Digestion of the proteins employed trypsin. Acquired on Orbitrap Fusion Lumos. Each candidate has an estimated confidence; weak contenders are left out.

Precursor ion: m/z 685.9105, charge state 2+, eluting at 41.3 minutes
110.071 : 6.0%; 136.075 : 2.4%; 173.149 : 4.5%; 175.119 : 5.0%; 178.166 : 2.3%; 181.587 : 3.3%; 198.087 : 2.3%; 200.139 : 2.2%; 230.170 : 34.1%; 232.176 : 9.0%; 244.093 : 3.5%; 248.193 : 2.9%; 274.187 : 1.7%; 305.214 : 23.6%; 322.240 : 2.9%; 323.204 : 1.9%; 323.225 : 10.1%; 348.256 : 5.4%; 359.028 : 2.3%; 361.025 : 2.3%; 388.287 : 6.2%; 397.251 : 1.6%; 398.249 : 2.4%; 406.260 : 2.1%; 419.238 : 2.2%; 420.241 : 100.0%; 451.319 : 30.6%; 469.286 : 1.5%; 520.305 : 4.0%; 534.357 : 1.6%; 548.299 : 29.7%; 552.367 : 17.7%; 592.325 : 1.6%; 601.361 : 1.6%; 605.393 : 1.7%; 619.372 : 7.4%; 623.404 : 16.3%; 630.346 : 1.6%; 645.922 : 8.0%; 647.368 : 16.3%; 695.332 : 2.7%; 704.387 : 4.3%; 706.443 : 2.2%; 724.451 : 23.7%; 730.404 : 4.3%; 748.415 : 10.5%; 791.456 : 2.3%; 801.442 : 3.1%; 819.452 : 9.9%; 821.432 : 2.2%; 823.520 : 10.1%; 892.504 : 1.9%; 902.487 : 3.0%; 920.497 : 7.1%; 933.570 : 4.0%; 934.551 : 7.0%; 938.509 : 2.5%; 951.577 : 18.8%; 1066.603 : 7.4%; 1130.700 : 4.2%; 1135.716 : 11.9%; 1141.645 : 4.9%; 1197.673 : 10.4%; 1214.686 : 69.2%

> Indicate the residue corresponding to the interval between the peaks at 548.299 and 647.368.
The separation is 99.069, consistent with valine (V) at residue mass 99.068.

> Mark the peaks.
- y1 +K(+304.21), 451.319
- y2 +T, 552.367
- y3 +A, 623.404
- y4 +T, 724.451
- y5 +V, 823.520
- y6 +Q, 951.577
- b1 +(+304.21)-N(+0.98), 420.241
- b2 +Q, 548.299
- b3 +V, 647.368
- b4 +T, 748.415
- b5 +A, 819.452
- b6 +T, 920.497
- y2-H2O, 534.357
- y3-H2O, 605.393
- y4-H2O, 706.443
- y6-H2O, 933.570
- y6-NH3, 934.551
- b3-NH3, 630.346
- b4-H2O, 730.404
- b5-H2O, 801.442
- b6-H2O, 902.487
- a2, 520.305
- a3, 619.372
- a5, 791.456
- a6, 892.504
- intact tag, 305.214

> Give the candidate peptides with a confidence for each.
* (+304.21)-N(+0.98)QVTATK(+304.21) [99%]

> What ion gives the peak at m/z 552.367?
Ion y2 is the peak at m/z 552.367: the last 2 residues (TK), charge 1+.

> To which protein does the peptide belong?
Dihydrolipoyl dehydrogenase, mitochondrial (Dld, O08749), residues 160 to 166.

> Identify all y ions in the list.
y1, y2, y3, y4, y5 and y6.